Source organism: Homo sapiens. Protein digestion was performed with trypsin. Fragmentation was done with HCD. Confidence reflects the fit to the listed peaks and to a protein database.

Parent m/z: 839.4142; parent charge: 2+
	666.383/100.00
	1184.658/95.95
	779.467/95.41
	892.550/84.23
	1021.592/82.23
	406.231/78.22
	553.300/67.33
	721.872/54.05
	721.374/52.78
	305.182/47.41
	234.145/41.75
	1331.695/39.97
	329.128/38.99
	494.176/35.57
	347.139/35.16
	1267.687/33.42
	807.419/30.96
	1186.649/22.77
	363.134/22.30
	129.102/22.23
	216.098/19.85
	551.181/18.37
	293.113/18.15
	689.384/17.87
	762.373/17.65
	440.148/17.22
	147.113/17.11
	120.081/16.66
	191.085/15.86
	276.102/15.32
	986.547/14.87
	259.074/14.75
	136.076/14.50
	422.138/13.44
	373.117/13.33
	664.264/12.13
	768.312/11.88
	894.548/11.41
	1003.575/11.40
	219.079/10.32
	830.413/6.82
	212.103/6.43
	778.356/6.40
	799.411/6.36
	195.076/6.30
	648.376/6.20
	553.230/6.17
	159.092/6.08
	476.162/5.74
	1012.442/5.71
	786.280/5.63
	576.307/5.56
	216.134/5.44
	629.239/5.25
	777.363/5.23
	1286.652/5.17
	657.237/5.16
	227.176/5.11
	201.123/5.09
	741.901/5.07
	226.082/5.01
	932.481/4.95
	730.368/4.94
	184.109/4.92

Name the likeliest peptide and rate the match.
MSQM[Oxidation]YEIILFTASK
Probability correct: 0.98

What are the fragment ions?
120.081 imm. F, 129.102 y1-H2O+, 136.076 imm. Y, 147.113 y1+, 191.085 a2+, 216.098 SQ internal, 216.134 y2-H2O+, 219.079 b2+, 227.176 II internal, 234.145 y2+, 276.102 QM[Oxidation] internal, 293.113 YE internal, 305.182 y3+, 329.128 b3-H2O+, 347.139 b3+, 363.134 SQM[Oxidation] internal, 406.231 y4+, 422.138 M[Oxidation]YE-H2O internal, 440.148 M[Oxidation]YE internal, 476.162 b4-H2O+, 494.176 b4+, 553.230 M[Oxidation]YEI internal, 553.300 y5+, 629.239 a5+, 648.376 y6-H2O+, 657.237 b5+, 666.383 y6+, 721.374 y12-H2O++, 721.872 y12-NH3++, 779.467 y7+, 786.280 b6+, 807.419 parent-CH4SO++, 830.413 parent-H2O++, 892.550 y8+, 1003.575 y9-H2O+, 1012.442 b8+, 1021.592 y9+, 1184.658 y10+, 1267.687 y11-CH4SO+, 1331.695 y11+

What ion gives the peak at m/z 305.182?
m/z 305.182 is assigned as y3+, that is, the last 3 residues (ASK), charge 1+.